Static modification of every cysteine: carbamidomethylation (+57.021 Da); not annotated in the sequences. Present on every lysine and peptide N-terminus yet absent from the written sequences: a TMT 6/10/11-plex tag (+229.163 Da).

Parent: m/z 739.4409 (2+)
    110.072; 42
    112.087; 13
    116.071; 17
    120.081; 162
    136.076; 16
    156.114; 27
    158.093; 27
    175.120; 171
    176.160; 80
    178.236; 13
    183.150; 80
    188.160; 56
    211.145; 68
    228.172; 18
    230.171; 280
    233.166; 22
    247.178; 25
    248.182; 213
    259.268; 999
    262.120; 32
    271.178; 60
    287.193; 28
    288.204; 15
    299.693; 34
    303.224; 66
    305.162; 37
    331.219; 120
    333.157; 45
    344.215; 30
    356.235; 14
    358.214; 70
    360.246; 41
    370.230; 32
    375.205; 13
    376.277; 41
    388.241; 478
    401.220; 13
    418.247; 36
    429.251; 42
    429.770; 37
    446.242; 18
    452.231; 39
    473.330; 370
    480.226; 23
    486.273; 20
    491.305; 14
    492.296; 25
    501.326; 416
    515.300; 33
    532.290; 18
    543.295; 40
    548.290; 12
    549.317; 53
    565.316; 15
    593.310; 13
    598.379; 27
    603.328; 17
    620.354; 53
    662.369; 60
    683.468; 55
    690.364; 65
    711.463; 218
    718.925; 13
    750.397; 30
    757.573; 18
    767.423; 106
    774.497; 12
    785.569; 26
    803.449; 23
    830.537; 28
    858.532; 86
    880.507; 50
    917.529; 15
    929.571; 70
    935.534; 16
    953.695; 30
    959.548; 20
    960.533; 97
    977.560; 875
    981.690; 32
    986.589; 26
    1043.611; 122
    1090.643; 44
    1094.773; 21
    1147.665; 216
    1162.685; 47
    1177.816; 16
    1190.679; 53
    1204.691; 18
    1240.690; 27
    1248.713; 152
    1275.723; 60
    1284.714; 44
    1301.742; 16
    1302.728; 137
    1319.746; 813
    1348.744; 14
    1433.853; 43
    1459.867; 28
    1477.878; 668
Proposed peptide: TGIPIFAGGFIR
Match confidence: 0.99
Chemical formula: C68[13C]4H113N16[15N]O16 | Precursor mass error: +1.1 ppm | Share of listed intensity explained: 61% | Backbone bonds with an ion: 11 of 11 | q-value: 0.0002 | Protein match: Glycerol uptake operon antiterminator regulatory protein (glpP, P30300) | Protein positions: 146-157 | Precursor neutral mass: 1476.867 Da | Order not shown by the fragments: none
Assignments: 112.087 Imm-R-NH3; 120.081 Imm-F; 158.093 y1-NH3; 175.120 y1; 183.150 internal-IP-CO; 211.145 internal-IP; 230.171 tag ion; 262.120 internal-GGF; 271.178 y2-NH3; 288.204 y2; 303.224 a1; 331.219 b1; 333.157 internal-FAGG; 358.214 internal-PIF; 360.246 a2; 370.230 b2-H2O; 375.205 internal-GGFI; 388.241 b2; 418.247 y3-NH3; 429.251 internal-PIFA; 473.330 a3; 486.273 internal-PIFAG; 492.296 y4; 501.326 b3; 532.290 y5-NH3; 543.295 internal-PIFAGG; 549.317 y5; 598.379 b4; 603.328 y6-NH3; 620.354 y6; 683.468 a5; 711.463 b5; 750.397 y7-NH3; 767.423 y7; 830.537 a6; 858.532 b6; 880.507 y8; 929.571 b7; 960.533 y9-NH3; 977.560 y9; 986.589 b8; 1043.611 b9; 1090.643 y10; 1147.665 y11; 1162.685 a10; 1190.679 b10; 1477.878 precursor
Likely also present: VKVPVLM[+15.9949]SIGLIDK (3+), giving 376.277 y1; 491.305 y2; 774.497 y5; 785.569 b3; 981.690 b5; 1094.773 b6

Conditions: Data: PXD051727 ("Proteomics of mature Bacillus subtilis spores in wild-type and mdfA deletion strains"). Sample origin: Bacillus subtilis PY79. Recorded for this sample: strain: PY79; material: mature spores; extract: high pH reversed-phase peptide fraction; fraction: 8. Cleaved with trypsin. Measured on Orbitrap Fusion.